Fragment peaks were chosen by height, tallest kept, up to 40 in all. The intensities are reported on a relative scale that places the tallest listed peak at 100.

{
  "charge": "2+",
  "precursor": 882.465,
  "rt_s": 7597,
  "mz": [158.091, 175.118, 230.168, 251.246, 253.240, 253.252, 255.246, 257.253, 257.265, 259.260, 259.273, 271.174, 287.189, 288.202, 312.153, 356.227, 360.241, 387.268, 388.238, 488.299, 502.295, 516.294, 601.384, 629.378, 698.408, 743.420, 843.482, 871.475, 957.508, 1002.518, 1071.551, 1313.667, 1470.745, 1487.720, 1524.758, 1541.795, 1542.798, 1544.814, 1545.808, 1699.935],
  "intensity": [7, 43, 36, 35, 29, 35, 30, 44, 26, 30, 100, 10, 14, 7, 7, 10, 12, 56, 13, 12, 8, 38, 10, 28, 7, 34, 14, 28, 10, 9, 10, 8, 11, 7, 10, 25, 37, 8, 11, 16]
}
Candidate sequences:
1) [TMT6plex]-GTQLNQMM[Oxidation]IDVLR (confidence 90%)
2) [TMT6plex]-GTQLNQM[Oxidation]MIDVLR (confidence 5%)
Chemical formula: C71[13C]4H131N20[15N]O23S2 | Precursor neutral mass: 1762.915 Da
Matched peaks (first sequence): 387.268 is y3; 175.118 is y1; 516.294 is b3; 230.168 is tag ion; 743.420 is b5; 629.378 is b4; 871.475 is b6; 287.189 is b1; 843.482 is a6; 388.238 is b2; 360.241 is a2; 488.299 is a3; 1071.551 is y9-64; 957.508 is y8-64; 601.384 is a4; 271.174 is y2-17; 1002.518 is b7; 502.295 is y4; 1313.667 is b10-64; 158.091 is y1-17; 288.202 is y2

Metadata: The sample material stems from Mytilus galloprovincialis. Recorded for this sample: material: oocytes; multiplexed conditions: seawater control, DMSO 1.5 M, ethylene glycol 1.5 M, each cryoprotectant with flash freezing or monitored slow freezing; fraction: 7. Proteolysis: trypsin. The spectra were recorded on LTQ Orbitrap Elite.